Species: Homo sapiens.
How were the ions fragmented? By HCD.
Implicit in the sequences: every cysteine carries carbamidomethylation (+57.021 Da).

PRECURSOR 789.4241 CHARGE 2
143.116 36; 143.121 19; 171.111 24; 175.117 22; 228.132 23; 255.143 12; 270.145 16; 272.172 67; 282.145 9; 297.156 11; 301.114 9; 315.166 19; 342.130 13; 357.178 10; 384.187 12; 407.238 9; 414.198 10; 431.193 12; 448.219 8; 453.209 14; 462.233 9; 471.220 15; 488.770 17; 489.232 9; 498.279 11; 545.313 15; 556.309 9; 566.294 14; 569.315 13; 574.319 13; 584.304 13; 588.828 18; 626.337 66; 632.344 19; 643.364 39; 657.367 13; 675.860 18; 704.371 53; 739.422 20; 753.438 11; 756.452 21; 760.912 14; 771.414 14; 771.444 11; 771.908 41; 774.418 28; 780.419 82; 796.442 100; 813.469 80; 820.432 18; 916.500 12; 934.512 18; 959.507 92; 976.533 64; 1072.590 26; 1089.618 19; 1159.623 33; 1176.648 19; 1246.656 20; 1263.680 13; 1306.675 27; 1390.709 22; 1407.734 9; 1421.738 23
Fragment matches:
175.117 → y_1 +R
272.172 → y_2 +P
643.364 → y_6
756.452 → y_7 +L
813.469 → y_8 +G
407.238 → y_8++
976.533 → y_9 +Y
488.770 → y_9++
1089.618 → y_10 +L
545.313 → y_10++
1176.648 → y_11 +S
588.828 → y_11++
1263.680 → y_12 +S
632.344 → y_12++
675.860 → y_13++ +S
1407.734 → y_14 +G
704.371 → y_14++
760.912 → y_15++ +L
171.111 → b_2 +GL
228.132 → b_3 +G
315.166 → b_4 +S
489.232 → b_6 +SS
1306.675 → b_14
255.143 → y_2-NH3
498.279 → y_4-NH3
569.315 → y_5-NH3
626.337 → y_6-NH3
739.422 → y_7-NH3
796.442 → y_8-NH3
959.507 → y_9-NH3
1072.590 → y_10-NH3
1159.623 → y_11-NH3
1246.656 → y_12-NH3
1390.709 → y_14-NH3
297.156 → b_4-H2O
384.187 → b_5-H2O
471.220 → b_6-H2O
584.304 → b_7-H2O
143.116 → a_2
780.419 → precursor-H2O++
Assignment: GLGSSSLYGLGASRPR
P(correct): 99%
Modified residues: none | Chemical formula: C67H112N22O22 | Theoretical neutral mass: 1576.8322 Da | Precursor mass error: +0.9 ppm | Protein: Keratin, type II cytoskeletal 7 (KRT7, P08729) | Taxon: Homo sapiens | Precursor neutral mass: 1576.834 Da